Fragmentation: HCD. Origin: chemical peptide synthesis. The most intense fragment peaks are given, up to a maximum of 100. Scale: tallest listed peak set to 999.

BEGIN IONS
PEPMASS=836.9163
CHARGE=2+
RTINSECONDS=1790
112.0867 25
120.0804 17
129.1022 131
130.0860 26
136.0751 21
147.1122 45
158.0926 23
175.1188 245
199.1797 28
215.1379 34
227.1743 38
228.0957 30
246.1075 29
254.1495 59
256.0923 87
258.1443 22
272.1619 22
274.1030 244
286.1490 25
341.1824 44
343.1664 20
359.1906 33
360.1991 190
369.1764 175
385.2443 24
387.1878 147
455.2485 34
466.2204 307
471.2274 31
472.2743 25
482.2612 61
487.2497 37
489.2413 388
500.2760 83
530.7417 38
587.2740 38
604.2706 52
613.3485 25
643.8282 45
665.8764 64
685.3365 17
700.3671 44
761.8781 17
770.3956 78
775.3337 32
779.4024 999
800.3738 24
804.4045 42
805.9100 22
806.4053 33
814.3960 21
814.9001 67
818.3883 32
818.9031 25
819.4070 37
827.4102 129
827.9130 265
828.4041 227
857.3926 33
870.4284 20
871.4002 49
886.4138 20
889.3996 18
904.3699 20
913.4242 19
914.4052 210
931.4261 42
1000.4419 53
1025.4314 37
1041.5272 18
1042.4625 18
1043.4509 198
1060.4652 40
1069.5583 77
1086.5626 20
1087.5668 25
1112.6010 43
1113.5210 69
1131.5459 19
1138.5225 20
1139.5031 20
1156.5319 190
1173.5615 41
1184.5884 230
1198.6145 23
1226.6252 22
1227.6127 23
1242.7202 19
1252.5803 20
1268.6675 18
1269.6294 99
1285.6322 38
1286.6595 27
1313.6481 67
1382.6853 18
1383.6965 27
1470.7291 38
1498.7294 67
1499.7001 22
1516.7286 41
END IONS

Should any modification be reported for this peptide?
Nope.

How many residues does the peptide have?
Length: 16 residues.

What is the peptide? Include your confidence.
DGTLLLEGGGRDEGQR (confident)

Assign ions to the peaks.
779.4024 is y15²⁺ | 489.2413 is y4 | 466.2204 is y9²⁺ | 827.9130 is precursor-H2O²⁺ | 175.1188 is y1 | 274.1030 is b3 | 1184.5884 is b12 | 828.4041 is precursor-NH3²⁺ | 914.4052 is y9-NH3 | 1043.4509 is y10-NH3 | 1156.5319 is y11-NH3 | 360.1991 is y3 | 369.1764 is b4-H2O | 387.1878 is b4 | 1269.6294 is y12-NH3 | 256.0923 is b3-H2O | 500.2760 is b5 | 770.3956 is y15-H2O²⁺ | 1069.5583 is b11 | 1498.7294 is b15 | 1313.6481 is b13 | 482.2612 is b5-H2O | 254.1495 is int. GTL-H2O | 604.2706 is y5 | 643.8282 is y12²⁺ | 700.3671 is y13²⁺ | 931.4261 is y9 | 1173.5615 is y11 | 1060.4652 is y10 | 1285.6322 is a13 | 227.1743 is int. LL | 530.7417 is y10²⁺ | 587.2740 is y11²⁺ | 215.1379 is int. TL | 857.3926 is y8-NH3 | 359.1906 is a4 | 471.2274 is y4-H2O | 246.1075 is a3 | 199.1797 is int. LL-CO | 1286.6595 is y12 | 1383.6965 is y13-NH3 M+1 | 112.0867 is Imm-R-NH3 | 613.3485 is b6 | 286.1490 is y2-NH3 | 472.2743 is a5 | 385.2443 is int. GTLL | 800.3738 is y7-NH3 | 158.0926 is y1-NH3 | 272.1619 is int. GTL | 343.1664 is y3-NH3 | 913.4242 is y9-H2O | 1042.4625 is y10-H2O | 1382.6853 is y13-NH3

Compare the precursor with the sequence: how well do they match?
Error +0.3 ppm vs. calculated m/z 836.9161.

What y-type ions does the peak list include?
y1, y3, y4, y5, y9, y10, y11, y12, y13 and y15.